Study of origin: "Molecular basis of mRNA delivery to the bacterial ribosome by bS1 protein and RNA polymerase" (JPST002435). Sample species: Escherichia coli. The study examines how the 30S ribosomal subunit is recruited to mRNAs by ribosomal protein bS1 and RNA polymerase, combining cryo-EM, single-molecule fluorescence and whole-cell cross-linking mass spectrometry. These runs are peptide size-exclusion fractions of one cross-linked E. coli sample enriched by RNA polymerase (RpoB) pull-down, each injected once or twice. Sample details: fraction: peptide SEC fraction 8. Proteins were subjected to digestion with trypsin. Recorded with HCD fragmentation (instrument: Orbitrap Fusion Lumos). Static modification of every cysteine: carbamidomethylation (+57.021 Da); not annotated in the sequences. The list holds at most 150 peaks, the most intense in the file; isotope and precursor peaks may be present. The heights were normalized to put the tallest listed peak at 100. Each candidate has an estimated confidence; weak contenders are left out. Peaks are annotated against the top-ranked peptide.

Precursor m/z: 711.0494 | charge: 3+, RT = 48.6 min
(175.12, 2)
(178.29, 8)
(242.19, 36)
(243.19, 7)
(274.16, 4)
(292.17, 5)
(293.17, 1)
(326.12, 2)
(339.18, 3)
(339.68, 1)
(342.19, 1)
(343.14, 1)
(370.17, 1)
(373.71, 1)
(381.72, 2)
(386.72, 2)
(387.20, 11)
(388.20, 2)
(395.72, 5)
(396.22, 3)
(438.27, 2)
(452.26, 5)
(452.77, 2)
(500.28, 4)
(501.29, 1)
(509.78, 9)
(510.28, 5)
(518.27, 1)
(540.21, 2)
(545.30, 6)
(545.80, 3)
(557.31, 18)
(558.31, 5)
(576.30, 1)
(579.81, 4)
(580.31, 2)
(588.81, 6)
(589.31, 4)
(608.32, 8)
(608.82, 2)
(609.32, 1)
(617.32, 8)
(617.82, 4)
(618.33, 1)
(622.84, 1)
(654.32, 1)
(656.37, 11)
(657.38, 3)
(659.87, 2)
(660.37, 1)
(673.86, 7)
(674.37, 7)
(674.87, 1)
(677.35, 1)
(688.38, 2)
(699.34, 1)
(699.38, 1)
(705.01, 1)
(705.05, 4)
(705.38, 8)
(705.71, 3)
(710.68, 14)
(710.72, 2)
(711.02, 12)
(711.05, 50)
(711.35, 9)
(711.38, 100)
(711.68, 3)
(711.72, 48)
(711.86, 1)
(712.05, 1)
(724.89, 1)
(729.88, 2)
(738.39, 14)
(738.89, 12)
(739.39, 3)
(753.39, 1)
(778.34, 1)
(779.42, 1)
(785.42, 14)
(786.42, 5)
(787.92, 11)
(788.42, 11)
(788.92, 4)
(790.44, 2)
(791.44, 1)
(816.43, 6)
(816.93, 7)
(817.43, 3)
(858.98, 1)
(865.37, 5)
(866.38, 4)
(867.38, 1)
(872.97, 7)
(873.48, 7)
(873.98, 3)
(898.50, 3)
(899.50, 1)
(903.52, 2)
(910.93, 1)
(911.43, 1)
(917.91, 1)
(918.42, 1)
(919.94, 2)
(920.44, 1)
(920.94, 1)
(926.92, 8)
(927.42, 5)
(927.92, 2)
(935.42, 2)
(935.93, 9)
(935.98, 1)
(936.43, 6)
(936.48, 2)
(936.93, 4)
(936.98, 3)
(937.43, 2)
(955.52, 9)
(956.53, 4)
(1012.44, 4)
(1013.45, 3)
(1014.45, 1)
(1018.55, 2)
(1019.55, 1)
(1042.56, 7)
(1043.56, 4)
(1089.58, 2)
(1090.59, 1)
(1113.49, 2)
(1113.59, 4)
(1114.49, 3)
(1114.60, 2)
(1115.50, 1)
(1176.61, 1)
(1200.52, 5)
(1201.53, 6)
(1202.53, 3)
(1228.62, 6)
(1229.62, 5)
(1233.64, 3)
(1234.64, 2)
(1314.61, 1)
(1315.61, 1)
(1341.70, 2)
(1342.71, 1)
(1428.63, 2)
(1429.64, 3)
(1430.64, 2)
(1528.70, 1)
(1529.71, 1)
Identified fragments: y1 = 175.12 | y3 = 387.20 | y4 = 500.28 | y5 = 557.31 | y6 = 656.37 | y7 = 785.42 | y8 = 898.50 | y9 = 955.52 | y10 = 1042.56 | y11 = 1113.59 | y12 = 1228.62 | y13 = 1341.70 | b3 = 342.19 | b5 = 576.30 | b6 = 677.35 | b6++ = 339.18 | b7 = 790.44 | b7++ = 395.72 | b8 = 903.52 | b8++ = 452.26 | b9 = 1018.55 | b9++ = 509.78 | b10 = 1089.58 | b10++ = 545.30 | b11 = 1176.61 | b11++ = 588.81 | b12 = 1233.64 | b12++ = 617.32 | b13++ = 673.86 | b14++ = 738.39 | b15++ = 787.92 | b16++ = 816.43 | b17++ = 872.97 | y3-NH3 = 370.17 | b7-H2O++ = 386.72 | b11-H2O++ = 579.81 | b12-H2O++ = 608.32 | parent-H2O+++ = 705.05 | parent-NH3+++ = 705.38 | parent+++ = 711.05 | b6++ 13C = 339.68 | y3 13C = 388.20 | b7++ 13C = 396.22 | b8++ 13C = 452.77 | y4 13C = 501.29 | b9++ 13C = 510.28 | b10++ 13C = 545.80 | y5 13C = 558.31 | b11-H2O++ 13C = 580.31 | b11++ 13C = 589.31 | b12-H2O++ 13C = 608.82 | b12-H2O++ 13C2 = 609.32 | b12++ 13C = 617.82 | b12++ 13C2 = 618.33 | y6 13C = 657.38 | b13++ 13C = 674.37 | b13++ 13C2 = 674.87 | parent-NH3+++ 13C = 705.71 | parent+++ 13C = 711.38 | parent+++ 13C2 = 711.72 | parent+++ 13C3 = 712.05 | b14++ 13C = 738.89 | b14++ 13C2 = 739.39 | y7 13C = 786.42 | b15++ 13C = 788.42 | b15++ 13C2 = 788.92 | b7 13C = 791.44 | b16++ 13C = 816.93 | b16++ 13C2 = 817.43 | b17++ 13C = 873.48 | b17++ 13C2 = 873.98 | y8 13C = 899.50 | y9 13C = 956.53 | b9 13C = 1019.55 | y10 13C = 1043.56 | b10 13C = 1090.59 | y11 13C = 1114.60 | y12 13C = 1229.62 | b12 13C = 1234.64 | y13 13C = 1342.71
Best match: ANRPHTLIDASGLEVGLPDR - 0.99
Modifications: none; Share of listed intensity explained: 70%; Organism: Escherichia coli; Neutral mass: 2130.126 Da; Order not shown by the fragments: A1-R3, P4-H5, P18-D19